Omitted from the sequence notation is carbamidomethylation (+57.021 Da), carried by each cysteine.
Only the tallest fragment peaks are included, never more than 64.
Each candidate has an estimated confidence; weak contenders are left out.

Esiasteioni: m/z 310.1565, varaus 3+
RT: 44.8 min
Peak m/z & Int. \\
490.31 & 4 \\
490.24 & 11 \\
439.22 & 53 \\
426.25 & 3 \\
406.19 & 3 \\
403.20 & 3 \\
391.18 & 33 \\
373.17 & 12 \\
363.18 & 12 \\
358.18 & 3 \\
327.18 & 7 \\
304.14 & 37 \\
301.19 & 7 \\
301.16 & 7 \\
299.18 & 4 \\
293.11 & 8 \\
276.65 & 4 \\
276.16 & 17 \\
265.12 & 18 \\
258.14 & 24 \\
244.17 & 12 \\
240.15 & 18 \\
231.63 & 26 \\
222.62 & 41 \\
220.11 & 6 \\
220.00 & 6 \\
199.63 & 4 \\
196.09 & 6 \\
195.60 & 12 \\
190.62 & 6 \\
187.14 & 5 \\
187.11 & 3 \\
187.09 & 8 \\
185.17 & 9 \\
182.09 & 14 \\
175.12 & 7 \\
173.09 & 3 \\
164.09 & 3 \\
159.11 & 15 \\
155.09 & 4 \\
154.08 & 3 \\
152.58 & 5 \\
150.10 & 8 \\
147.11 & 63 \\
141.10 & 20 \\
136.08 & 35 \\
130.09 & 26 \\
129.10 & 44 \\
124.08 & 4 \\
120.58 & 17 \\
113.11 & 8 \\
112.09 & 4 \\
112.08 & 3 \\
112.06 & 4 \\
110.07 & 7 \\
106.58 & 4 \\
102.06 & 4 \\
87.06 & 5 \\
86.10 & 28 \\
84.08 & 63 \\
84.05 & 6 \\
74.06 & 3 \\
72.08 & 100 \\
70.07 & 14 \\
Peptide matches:
#1 RM(+15.99)SVYEK	98%
Mods: oxidation on M2; Chemical formula: C39H65N11O13S; Calculated mass: 927.4484 Da; Precursor error: -0.8 ppm; Cleavages seen: 5 of 6; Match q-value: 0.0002
Identified fragments:
m/z 72.08: imm. V
m/z 74.06: y1++
m/z 84.05: imm. E-H2O
m/z 84.08: imm. K-NH3
m/z 102.06: imm. E
m/z 112.09: imm. R-NH3
m/z 129.10: y1-H2O+
m/z 130.09: y1-NH3+
m/z 136.08: imm. Y
m/z 147.11: y1+
m/z 152.58: b2++
m/z 159.11: internal SV-CO
m/z 187.09: b3-H2O++
m/z 187.11: internal SV
m/z 196.09: b3++
m/z 220.11: y3++
m/z 240.15: b2-CH4SO+
m/z 258.14: y2-H2O+
m/z 265.12: internal YE-CO
m/z 276.16: y2+
m/z 293.11: internal YE
m/z 304.14: b2+
m/z 327.18: b3-CH4SO+
m/z 363.18: a3+
m/z 373.17: b3-H2O+
m/z 391.18: b3+
m/z 426.25: b4-CH4SO+
m/z 439.22: y3+
m/z 490.24: b4+

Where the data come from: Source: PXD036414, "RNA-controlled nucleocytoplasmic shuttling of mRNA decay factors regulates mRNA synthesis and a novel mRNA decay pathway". Organism(s): Saccharomyces cerevisiae. Sample conditions: treatment: anti-FLAG pull-down (bait Xrn1-FLAG); extract: SDS-PAGE in-gel tryptic digest. Enzyme: trypsin. The measurements used Q Exactive as the mass spectrometer and HCD for fragmentation.